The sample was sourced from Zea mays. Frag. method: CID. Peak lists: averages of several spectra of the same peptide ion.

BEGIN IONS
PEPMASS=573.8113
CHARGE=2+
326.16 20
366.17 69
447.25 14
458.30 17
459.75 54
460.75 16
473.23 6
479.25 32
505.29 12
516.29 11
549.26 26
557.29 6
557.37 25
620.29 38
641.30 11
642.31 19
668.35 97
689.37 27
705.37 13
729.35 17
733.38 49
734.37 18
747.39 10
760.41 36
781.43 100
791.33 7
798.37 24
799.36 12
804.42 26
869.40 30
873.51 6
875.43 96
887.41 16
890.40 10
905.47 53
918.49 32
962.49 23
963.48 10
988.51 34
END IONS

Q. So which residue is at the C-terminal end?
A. Lysine, symbol K.

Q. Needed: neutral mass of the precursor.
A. Applying (m/z − 1.00728) × 2 yields 1145.608 Da.

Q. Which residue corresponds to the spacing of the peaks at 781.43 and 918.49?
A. A difference of 137.06 is observed; it matches histidine (H), residue mass 137.06.

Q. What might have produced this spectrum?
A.
* DIHIYSSALK	almost certain

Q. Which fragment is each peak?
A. 505.29 (y5); 668.35 (y6); 781.43 (y7); 918.49 (y8); 459.75 (y8++); 516.29 (y9++); 366.17 (b3); 479.25 (b4); 642.31 (b5); 729.35 (b6); 887.41 (b8); 326.16 (y6-NH3++); 798.37 (b7-H2O); 869.40 (b8-H2O)

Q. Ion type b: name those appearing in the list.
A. b3, b4, b5, b6 and b8.

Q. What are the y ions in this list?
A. y5, y6, y7, y8 and y9.

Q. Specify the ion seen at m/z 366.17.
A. m/z 366.17 = b3; the first 3 residues (DIH), charge 1+.

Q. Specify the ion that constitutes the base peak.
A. m/z 781.43 is due to y7, that is, the last 7 residues (IYSSALK), charge 1+.